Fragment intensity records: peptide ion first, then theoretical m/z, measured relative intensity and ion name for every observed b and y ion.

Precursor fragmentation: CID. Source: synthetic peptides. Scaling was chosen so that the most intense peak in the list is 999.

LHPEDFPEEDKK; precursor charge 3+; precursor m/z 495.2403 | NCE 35
147.113 8 y1
239.126 1 b4++
251.150 192 b2
260.142 6 y4++
275.208 57 y2
348.203 7 b3
370.174 12 b6++
373.190 63 y6++
390.235 11 y3
418.701 16 b7++
446.724 169 y7++
477.246 133 b4
483.222 127 b8++
504.238 7 y8++
519.277 13 y4
547.743 10 b9++
592.273 73 b5
605.257 53 b10++
617.285 999 y10++
648.320 33 y5
669.304 9 b11++
685.815 22 y11++
739.341 65 b6
745.373 46 y6
836.394 3 b7
892.441 12 y7
965.436 5 b8
1007.468 9 y8
1094.479 1 b9
1136.511 1 y9
1209.506 1 b10

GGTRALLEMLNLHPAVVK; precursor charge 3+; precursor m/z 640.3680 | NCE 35
216.098 8 b3
222.122 3 b5++
246.181 65 y2
257.173 3 y5++
325.703 49 y6++
335.206 14 b7++
345.250 59 y3
372.199 33 b4
382.245 53 y7++
399.727 39 b8++
416.287 97 y4
439.266 148 y8++
443.236 58 b5
465.247 200 b9++
495.808 136 y9++
513.340 850 y5
521.789 157 b10++
556.320 230 b6
561.329 356 y10++
578.811 205 b11++
625.850 332 y11++
650.398 366 y6
669.404 197 b7
682.392 83 y12++
703.882 620 b13++
738.934 80 y13++
752.409 88 b14++
763.482 257 y7
774.453 117 y14++
787.927 250 b15++
798.447 510 b8
837.461 738 b16++
877.525 506 y8
886.996 999 b17++
903.027 179 y16++
929.487 384 b9
931.538 63 y17++
990.609 109 y9
1042.571 121 b10
1121.650 27 y10
1156.614 114 b11
1250.693 5 y11
1269.698 102 b12
1406.757 16 b13

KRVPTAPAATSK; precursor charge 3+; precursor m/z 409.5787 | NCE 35
143.105 2 b2++
147.113 20 y1
168.100 1 y3++
203.618 2 y4++
234.145 27 y2
239.137 2 y5++
241.166 5 b4++
285.203 8 b2
287.663 999 y6++
291.690 46 b5++
323.182 92 y7++
327.208 242 b6++
335.193 20 y3
375.735 30 b7++
384.272 21 b3
406.230 2 y4
422.232 17 y9++
446.772 31 b9++
471.766 19 y10++
477.267 149 y5
481.325 18 b4
497.296 42 b10++
540.812 50 b11++
549.817 76 y11++
574.320 530 y6
582.372 8 b5
645.357 55 y7
653.409 211 b6
746.404 6 y8
750.462 1 b7
821.499 2 b8
843.457 1 y9
892.536 1 b9
942.525 1 y10

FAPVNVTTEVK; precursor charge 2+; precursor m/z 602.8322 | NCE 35
219.113 19 b2
246.181 8 y2
316.166 3 b3
375.224 2 y3
415.234 9 b4
476.271 9 y4
493.779 999 y9++
529.277 16 b5
529.298 16 y10++
577.319 22 y5
628.345 10 b6
676.388 8 y6
729.393 5 b7
790.430 39 y7
830.441 2 b8
889.499 9 y8
959.483 4 b9
986.552 102 y9
1057.589 1 y10
1058.552 8 b10

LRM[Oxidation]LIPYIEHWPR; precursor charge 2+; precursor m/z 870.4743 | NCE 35
270.192 21 b2
272.172 14 y2
417.228 26 b3
419.222 41 y6++
452.260 16 b7++
458.251 52 y3
530.312 141 b4
549.280 236 y8++
573.323 34 b9++
595.310 43 y4
605.822 38 y9++
643.396 134 b5
662.364 30 y10++
724.353 230 y5
734.892 888 b11++
735.882 420 y11++
740.449 89 b6
783.419 155 b12++
837.437 420 y6
903.512 108 b7
1000.500 44 y7
1016.596 76 b8
1097.553 999 y8
1145.639 17 b9
1210.637 64 y9
1282.698 32 b10
1323.721 29 y10
1468.777 11 b11
1565.830 91 b12

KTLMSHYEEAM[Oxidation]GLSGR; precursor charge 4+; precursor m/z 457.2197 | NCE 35
160.090 6 y3++
172.121 3 b3++
175.119 50 y1
216.632 13 y4++
230.150 5 b2
232.140 44 y2
233.460 15 b6+++
237.641 7 b4++
245.143 17 y5++
281.157 5 b5++
318.660 50 y6++
319.172 493 y3
330.829 20 b8+++
343.234 13 b3
349.686 13 b6++
354.179 25 y7++
373.843 13 b9+++
397.522 12 b10+++
422.524 49 y11+++
431.218 162 b7++
432.257 80 y4
446.534 999 b11+++
465.541 75 b12+++
474.274 31 b4
483.221 52 y9++
489.278 413 y5
495.739 12 b8++
532.246 78 b14+++
532.910 145 y14+++
551.253 41 b15+++
560.261 104 b9++
561.307 57 b5
564.753 120 y10++
566.592 123 y15+++
595.779 569 b10++
636.313 18 y6
669.297 144 b11++
697.808 646 b12++
707.350 3 y7
742.319 8 y13++
754.350 23 b13++
826.376 3 b15++
861.429 1 b7
965.436 1 y9
990.471 1 b8
1119.514 1 b9
1190.551 1 b10

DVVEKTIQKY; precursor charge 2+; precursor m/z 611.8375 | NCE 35
182.081 35 y1
215.103 323 b2
286.158 11 b5++
310.176 330 y2
314.171 185 b3
336.682 1 b6++
390.734 60 y6++
393.224 5 b7++
438.235 87 y3
443.214 136 b4
455.256 100 y7++
457.253 13 b8++
504.790 999 y8++
521.301 65 b9++
551.319 98 y4
554.324 507 y9++
571.309 111 b5
652.366 331 y5
672.356 104 b6
780.461 446 y6
785.440 150 b7
909.504 483 y7
913.499 558 b8
1008.572 320 y8
1041.594 106 b9

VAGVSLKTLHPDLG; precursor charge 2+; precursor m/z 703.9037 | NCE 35
228.134 25 b3
304.150 9 y3
327.203 41 b4
328.211 5 b7++
401.203 429 y4
414.235 9 b5
435.276 3 b9++
440.748 5 y8++
497.290 7 y9++
503.806 50 b10++
527.319 47 b6
538.262 122 y5
540.806 57 y10++
552.332 19 b11++
590.340 23 y11++
609.846 625 b12++
618.851 181 y12++
651.346 29 y6
654.370 98 y13++
655.414 48 b7
666.388 420 b13++
752.394 136 y7
756.461 21 b8
869.545 149 b9
880.489 136 y8
993.573 66 y9
1006.604 999 b10
1080.605 242 y10
1103.657 3 b11
1179.673 8 y11
1218.684 6 b12
1236.695 25 y12
1307.732 2 y13

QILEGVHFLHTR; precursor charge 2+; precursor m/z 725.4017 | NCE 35
242.150 43 b2
276.167 127 y2
355.234 89 b3
389.216 9 b7++
405.722 69 y6++
413.226 320 y3
455.256 27 y7++
483.767 348 y8++
484.277 348 b4
519.293 18 b9++
526.310 393 y4
541.298 82 b5
548.288 117 y9++
604.830 623 y10++
638.346 48 b11++
640.366 129 b6
661.372 216 y11++
673.378 583 y5
777.425 138 b7
810.437 999 y6
909.505 120 y7
924.494 160 b8
966.527 662 y8
1037.578 207 b9
1095.569 352 y9
1174.637 95 b10
1208.653 344 y10
1275.684 68 b11
1321.738 7 y11

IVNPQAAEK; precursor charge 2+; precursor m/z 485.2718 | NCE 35
147.113 3 y1
213.160 306 b2
273.648 1 y5++
276.155 7 y2
322.174 15 y6++
327.203 228 b3
347.193 10 y3
379.196 249 y7++
418.230 14 y4
424.255 3 b4
428.730 29 y8++
546.288 9 y5
552.314 6 b5
623.351 7 b6
643.341 492 y6
694.388 7 b7
757.384 999 y7
823.431 15 b8
856.452 38 y8

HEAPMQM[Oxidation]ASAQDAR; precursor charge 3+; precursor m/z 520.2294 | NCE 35
175.119 35 y1
181.095 3 y3++
218.103 20 b4++
245.124 21 y4++
246.156 181 y2
267.109 24 b2
280.643 20 y5++
283.623 35 b5++
324.159 68 y6++
338.146 51 b3
347.652 135 b6++
359.678 47 y7++
361.183 102 y3
421.170 999 b7++
433.195 241 y8++
435.199 120 b4
456.689 554 b8++
489.242 398 y4
497.225 281 y9++
500.205 396 b9++
535.723 65 b10++
560.279 328 y5
562.745 7 y10++
566.239 193 b5
599.753 62 b11++
611.271 92 y11++
646.790 16 y12++
647.311 609 y6
657.266 159 b12++
692.785 116 b13++
694.298 257 b6
711.311 22 y13++
718.348 364 y7
841.333 79 b7
865.383 143 y8
912.370 59 b8
993.442 2 y9
999.402 25 b9
1070.439 15 b10

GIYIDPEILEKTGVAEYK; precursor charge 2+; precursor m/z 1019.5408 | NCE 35
310.176 56 y2
334.176 65 b3
439.219 37 y3
447.260 43 b4
510.256 134 y4
562.287 98 b5
569.311 27 y10++
609.324 50 y5
636.348 35 b11++
659.340 48 b6
666.346 93 y6
690.374 92 y12++
715.382 74 b13++
738.901 999 y13++
767.393 176 y7
788.383 88 b7
796.414 159 y14++
800.435 53 b15++
852.956 302 y15++
864.956 69 b16++
895.488 198 y8
901.467 142 b8
934.488 264 y16++
946.488 208 b17++
991.030 211 y17++
1024.531 26 y9
1137.615 285 y10
1143.593 79 b10
1250.699 91 y11
1271.688 40 b11
1372.736 56 b12
1379.742 64 y12
1429.757 15 b13
1476.794 619 y13
1528.826 94 b14
1591.821 161 y14
1599.863 18 b15
1704.905 27 y15
1728.905 88 b16
1891.969 40 b17